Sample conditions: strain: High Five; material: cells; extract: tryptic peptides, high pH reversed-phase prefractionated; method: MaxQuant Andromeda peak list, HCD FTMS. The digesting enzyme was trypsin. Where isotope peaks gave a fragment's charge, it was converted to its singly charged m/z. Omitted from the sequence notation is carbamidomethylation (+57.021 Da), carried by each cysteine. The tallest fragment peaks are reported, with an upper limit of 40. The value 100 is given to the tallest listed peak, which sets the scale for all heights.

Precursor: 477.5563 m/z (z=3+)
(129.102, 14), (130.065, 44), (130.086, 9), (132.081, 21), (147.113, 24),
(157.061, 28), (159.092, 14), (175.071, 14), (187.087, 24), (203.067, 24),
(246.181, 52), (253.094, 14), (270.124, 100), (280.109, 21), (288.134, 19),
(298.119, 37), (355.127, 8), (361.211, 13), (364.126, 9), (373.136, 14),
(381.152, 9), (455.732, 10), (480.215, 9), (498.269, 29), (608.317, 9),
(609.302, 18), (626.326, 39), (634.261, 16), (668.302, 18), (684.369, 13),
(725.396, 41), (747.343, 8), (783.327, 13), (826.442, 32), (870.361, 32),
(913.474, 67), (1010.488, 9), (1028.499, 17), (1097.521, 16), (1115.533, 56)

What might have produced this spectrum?
EWSDSTVQHDVK
ID confidence: 99%

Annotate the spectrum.
129.102 y1-H2O | 130.086 y1-NH3 | 147.113 y1 | 159.092 Imm-W | 175.071 int SD-CO | 203.067 int SD | 246.181 y2 | 253.094 int HD | 288.134 a2 | 298.119 b2-H2O | 361.211 y3 | 381.152 int QHD | 498.269 y4 | 608.317 y5-H2O | 609.302 y5-NH3 | 626.326 y5 | 634.261 b11-NH3++ | 725.396 y6 | 826.442 y7 | 913.474 y8 | 1010.488 y9-H2O | 1028.499 y9 | 1097.521 y10-H2O | 1115.533 y10

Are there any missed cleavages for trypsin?
No.

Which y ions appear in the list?
y1, y2, y3, y4, y5, y6, y7, y8, y9 and y10.

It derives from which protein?
Endoplasmic reticulum chaperone BIP (SFRICE016243.2, A0A2H1WX17, Spodoptera frugiperda), residues 105 to 116; the same sequence is also encoded elsewhere (other genes: 4).

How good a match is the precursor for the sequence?
Calc. m/z 477.5564, error -0.2 ppm.